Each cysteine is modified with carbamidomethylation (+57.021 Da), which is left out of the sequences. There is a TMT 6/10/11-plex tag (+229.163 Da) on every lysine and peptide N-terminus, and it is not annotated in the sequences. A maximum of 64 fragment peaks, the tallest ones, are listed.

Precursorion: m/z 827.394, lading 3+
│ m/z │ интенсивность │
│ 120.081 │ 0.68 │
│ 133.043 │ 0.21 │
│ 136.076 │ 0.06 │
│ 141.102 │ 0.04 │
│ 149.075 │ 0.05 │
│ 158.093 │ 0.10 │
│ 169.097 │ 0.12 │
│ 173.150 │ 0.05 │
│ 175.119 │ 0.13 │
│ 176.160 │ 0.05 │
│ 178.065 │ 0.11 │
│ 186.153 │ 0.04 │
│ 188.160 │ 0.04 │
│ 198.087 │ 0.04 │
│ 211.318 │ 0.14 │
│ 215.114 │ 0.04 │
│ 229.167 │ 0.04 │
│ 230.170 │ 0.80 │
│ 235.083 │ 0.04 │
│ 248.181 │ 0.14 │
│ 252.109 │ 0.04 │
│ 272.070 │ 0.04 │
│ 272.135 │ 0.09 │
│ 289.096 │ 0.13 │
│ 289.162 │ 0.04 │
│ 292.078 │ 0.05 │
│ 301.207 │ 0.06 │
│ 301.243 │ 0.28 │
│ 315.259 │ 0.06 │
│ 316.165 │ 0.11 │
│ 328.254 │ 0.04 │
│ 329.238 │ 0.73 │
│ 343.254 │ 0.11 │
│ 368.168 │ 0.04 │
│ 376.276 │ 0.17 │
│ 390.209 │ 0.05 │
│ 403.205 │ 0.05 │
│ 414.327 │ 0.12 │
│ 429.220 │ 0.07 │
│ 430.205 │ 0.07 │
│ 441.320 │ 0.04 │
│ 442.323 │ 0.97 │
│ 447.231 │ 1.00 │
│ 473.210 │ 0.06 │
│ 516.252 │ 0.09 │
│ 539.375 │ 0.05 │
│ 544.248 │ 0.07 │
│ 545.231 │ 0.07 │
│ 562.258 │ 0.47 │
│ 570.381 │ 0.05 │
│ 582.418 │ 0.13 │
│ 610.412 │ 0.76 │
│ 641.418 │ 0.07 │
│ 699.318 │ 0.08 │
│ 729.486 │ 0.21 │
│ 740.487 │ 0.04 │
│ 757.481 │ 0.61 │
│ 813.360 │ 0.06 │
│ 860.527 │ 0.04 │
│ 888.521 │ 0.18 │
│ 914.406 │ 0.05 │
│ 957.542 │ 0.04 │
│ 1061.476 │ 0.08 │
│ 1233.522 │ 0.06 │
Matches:
* VIPAFMCQAGDFTNHN(+0.98)GTGGR (prob. 99%)
Modifications: deamidation on N16 | Calculated mass: 2479.1576 Da | Backbone bonds with an ion: 16 of 20 | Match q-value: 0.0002 | Protein's organism: Mus musculus | Measured neutral mass: 2479.160 Da
Annotation: 120.081 [imm F] | 133.043 [imm C(cam)] | 141.102 [PA-CO internal] | 158.093 [y1-NH3] | 169.097 [PA internal] | 175.119 [y1] | 215.114 [y2-NH3] | 230.170 [intact tag] | 252.109 [NH internal] | 272.135 [y3-NH3] | 289.096 [CQ internal] | 289.162 [y3] | 292.078 [MC internal] | 301.243 [a1] | 316.165 [PAF internal] | 329.238 [b1] | 390.209 [y4] | 414.327 [a2] | 429.220 [y5-H2O] | 430.205 [y5-NH3] | 442.323 [b2] | 447.231 [y5] | 539.375 [b3] | 544.248 [y6-H2O] | 545.231 [y6-NH3] | 562.258 [y6] | 582.418 [a4] | 610.412 [b4] | 699.318 [y7] | 729.486 [a5] | 757.481 [b5] | 813.360 [y8] | 860.527 [a6] | 888.521 [b6] | 914.406 [y9] | 1061.476 [y10] | 1233.522 [y12]

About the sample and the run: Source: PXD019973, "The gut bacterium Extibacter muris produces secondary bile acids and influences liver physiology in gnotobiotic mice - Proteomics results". Sample source (organism): Mus musculus. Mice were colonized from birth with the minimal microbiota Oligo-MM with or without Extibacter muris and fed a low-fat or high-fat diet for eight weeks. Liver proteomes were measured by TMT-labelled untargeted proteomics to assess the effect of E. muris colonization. Recorded for this sample: material: liver. Peptides were generated by digestion with trypsin. Mass spectrometer used: Q Exactive HF.